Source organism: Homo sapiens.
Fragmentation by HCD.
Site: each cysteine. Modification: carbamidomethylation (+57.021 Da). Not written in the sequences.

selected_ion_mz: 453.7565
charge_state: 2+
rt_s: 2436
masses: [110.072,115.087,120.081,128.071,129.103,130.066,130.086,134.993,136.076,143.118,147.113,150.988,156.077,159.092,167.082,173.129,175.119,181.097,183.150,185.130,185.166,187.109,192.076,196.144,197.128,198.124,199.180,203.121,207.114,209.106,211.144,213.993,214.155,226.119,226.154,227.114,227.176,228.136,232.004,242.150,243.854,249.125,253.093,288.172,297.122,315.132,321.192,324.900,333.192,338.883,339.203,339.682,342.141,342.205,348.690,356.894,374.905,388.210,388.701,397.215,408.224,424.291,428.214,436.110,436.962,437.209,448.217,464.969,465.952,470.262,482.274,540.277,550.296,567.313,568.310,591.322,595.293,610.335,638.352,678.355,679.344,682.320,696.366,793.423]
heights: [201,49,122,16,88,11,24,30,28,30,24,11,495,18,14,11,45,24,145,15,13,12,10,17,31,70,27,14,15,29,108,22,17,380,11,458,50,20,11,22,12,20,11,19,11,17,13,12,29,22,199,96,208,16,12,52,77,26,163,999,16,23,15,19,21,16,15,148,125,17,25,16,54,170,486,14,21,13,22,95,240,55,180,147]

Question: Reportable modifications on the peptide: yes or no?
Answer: Modifications to report: none.

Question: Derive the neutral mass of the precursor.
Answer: Computed: 905.498 Da. Method: (m/z − 1.00728) × 2.

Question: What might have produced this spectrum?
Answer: LPQLIDAH
Est. probability: 99%

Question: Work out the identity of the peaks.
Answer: {"110.07": "immonium H", "156.08": "y1", "183.15": "a2", "198.12": "int(PQ-CO)", "199.18": "int(LI-CO)", "209.11": "y2-H2O", "211.14": "b2", "214.16": "int(QL-CO)", "226.12": "int(PQ)", "227.11": "y2", "227.18": "int(LI)", "242.15": "int(QL)", "321.19": "b3-H2O", "339.20": "b3", "339.68": "y6-H2O 2+", "342.14": "y3", "342.21": "int(LID)", "348.69": "y6 2+", "388.21": "y7-H2O 2+", "388.70": "y7-NH3 2+", "397.22": "y7 2+", "470.26": "int(QLID)", "550.30": "y5-H2O", "567.31": "int(PQLID)", "568.31": "y5", "638.35": "int(PQLIDA)", "678.36": "y6-H2O", "679.34": "y6-NH3", "696.37": "y6", "793.42": "y7"}

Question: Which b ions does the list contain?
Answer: b2 and b3.

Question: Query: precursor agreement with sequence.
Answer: m/z (calc) = 453.7558; error = +1.5 ppm.